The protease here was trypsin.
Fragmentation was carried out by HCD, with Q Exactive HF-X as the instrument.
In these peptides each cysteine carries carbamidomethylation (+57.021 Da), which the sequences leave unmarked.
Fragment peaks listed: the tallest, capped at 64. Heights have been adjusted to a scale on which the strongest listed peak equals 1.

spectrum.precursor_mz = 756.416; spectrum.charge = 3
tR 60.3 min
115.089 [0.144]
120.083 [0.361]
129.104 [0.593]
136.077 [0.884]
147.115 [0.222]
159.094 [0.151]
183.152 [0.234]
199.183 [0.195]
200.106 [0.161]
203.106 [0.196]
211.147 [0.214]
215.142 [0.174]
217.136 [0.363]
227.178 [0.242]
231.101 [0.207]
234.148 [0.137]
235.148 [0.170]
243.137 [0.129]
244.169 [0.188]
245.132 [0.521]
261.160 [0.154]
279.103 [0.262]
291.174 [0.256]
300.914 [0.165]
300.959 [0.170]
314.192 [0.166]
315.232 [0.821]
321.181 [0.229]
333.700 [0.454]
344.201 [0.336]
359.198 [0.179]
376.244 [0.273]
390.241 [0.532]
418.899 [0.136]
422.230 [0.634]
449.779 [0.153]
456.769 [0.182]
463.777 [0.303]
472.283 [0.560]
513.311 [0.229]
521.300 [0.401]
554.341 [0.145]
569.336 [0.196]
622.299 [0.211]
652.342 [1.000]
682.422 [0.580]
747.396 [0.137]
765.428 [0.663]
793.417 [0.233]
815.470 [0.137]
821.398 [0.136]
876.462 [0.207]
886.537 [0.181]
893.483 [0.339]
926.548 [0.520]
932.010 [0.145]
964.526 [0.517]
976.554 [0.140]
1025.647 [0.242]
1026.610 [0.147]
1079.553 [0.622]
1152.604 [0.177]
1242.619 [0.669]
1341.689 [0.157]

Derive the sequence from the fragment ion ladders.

In neutral form, the 3+ precursor at m/z 756.416 has a mass of 2266.226 Da.

y ions in order from the C-terminus, measured from water plus a proton (19.018):
y1 147.115: +128.097 = K
y2 234.148: +87.033 = S
y3 321.181: +87.033 = S
y4 422.230: +101.049 = T
y5 521.300: +99.070 = V
y6 652.342: +131.042 = M
y7 765.428: +113.086 = L/I
y8 893.483: +128.055 = Q
y9 964.526: +71.043 = A
y10 1079.553: +115.027 = D
y11 1242.619: +163.066 = Y
y12 1341.689: +99.070 = V
Going from the last y ion to the whole peptide (MH+): 925.54 = a stretch that the mass alone does not identify

Starting from a proton (1.007), the b series reads from the N-terminus:
b2 231.101: +230.094 = a gap that could be E + T, or M + V
b3 359.198: +128.097 = K
b4 472.283: +113.085 = L/I
b5 569.336: +97.053 = P
b6 682.422: +113.086 = L/I
b8 926.548: +244.126 = a gap that could be F + P, or L/I + M

Sequence with mass gaps: (230.094 Da)KLPL(244.126 Da)VYDAQLMVTSSK. Any L could be I.

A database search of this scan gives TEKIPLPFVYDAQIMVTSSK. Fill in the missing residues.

230.094: TE, 230.090 by calculation
244.126: PF, 244.121 by calculation
The peptide's calculated mass is 2266.192 Da.

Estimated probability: 99%
Ion assignments: 120.083 imm F, 129.104 y1-H2O, 136.077 imm Y, 147.115 y1, 183.152 internal IP-CO, 200.106 internal AQ, 203.106 a2, 211.147 internal IP, 217.136 internal PF-CO, 231.101 b2, 234.148 y2, 245.132 internal PF, 279.103 internal YD, 321.181 y3, 344.201 internal PFV, 359.198 b3, 390.241 b7 2+, 422.230 y4, 463.777 b8 2+, 472.283 b4, 513.311 b9 2+, 521.300 y5, 554.341 internal PLPFV, 569.336 b5, 622.299 internal PFVYD, 652.342 y6, 682.422 b6, 765.428 y7, 793.417 y14 2+, 876.462 y8-NH3, 893.483 y8, 926.548 b8, 964.526 y9, 1079.553 y10, 1242.619 y11, 1341.689 y12